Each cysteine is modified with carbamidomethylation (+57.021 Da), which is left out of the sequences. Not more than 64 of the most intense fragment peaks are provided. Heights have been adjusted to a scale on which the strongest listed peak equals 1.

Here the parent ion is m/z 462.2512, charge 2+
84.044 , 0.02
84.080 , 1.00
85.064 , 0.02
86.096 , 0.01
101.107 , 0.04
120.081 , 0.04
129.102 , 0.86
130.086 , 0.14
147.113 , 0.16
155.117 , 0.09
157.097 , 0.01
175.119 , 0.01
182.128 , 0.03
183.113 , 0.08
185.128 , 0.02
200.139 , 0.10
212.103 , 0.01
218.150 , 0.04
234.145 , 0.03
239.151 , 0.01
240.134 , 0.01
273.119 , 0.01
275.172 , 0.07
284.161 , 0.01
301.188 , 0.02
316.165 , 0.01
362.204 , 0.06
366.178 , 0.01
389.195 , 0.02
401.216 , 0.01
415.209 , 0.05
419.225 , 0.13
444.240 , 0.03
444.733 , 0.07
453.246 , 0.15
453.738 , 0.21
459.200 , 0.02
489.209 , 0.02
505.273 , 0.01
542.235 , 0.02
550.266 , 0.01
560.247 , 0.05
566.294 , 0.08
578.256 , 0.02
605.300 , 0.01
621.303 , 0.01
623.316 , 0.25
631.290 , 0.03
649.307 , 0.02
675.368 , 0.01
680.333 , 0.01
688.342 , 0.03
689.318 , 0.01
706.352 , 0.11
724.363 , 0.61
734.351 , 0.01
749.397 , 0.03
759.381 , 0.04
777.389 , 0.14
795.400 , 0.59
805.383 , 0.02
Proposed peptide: KATGFGSGAK, probability 99%
Elemental formula: C40H66N12O13; Calculated monoisotopic mass: 922.4872 Da; Mass error: +0.7 ppm; Intensity explained: 88%; From protein: Small ribosomal subunit protein uS5c (KIW84_072995, A0A9D4ZVY5); Position in protein: 140-149; Species: Pisum sativum
Fragment ions: 147.113: y1, 218.150: y2, 275.172: y3, 362.204: y4, 419.225: y5, 566.294: y6, 623.316: y7, 724.363: y8, 795.400: y9, 200.139: b2, 301.188: b3, 505.273: b5, 706.352: b8, 777.389: b9, 389.195: b9^2, 129.102: y1-H2O, 130.086: y1-NH3, 401.216: y5-H2O, 605.300: y7-H2O, 182.128: b2-H2O, 183.113: b2-NH3, 284.161: b3-NH3, 316.165: b7-H2O^2, 688.342: b8-H2O, 759.381: b9-H2O, 101.107: a1, 749.397: a9, 453.246: parent-H2O^2, 453.738: parent-NH3^2, 273.119: int GSGA, 84.080: K-NH3 immonium, 120.081: F immonium

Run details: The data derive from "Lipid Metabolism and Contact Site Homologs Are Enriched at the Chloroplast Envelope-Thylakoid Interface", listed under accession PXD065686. Source species: Lathyrus oleraceus. The study asks how lipids move from the chloroplast envelope to the thylakoid membrane, testing for direct membrane contacts. Pea chloroplast membranes were split into inner envelope and thylakoid fractions and then separated on continuous sucrose gradients. Serial gradient fractions were profiled by proteomics to find proteins enriched in an intermediate-density membrane population. Experimental condition: material: chloroplast membrane fraction; extract: sucrose gradient membrane fraction, in-gel tryptic digest. Peptides were generated by digestion with trypsin. The data come from Orbitrap Eclipse.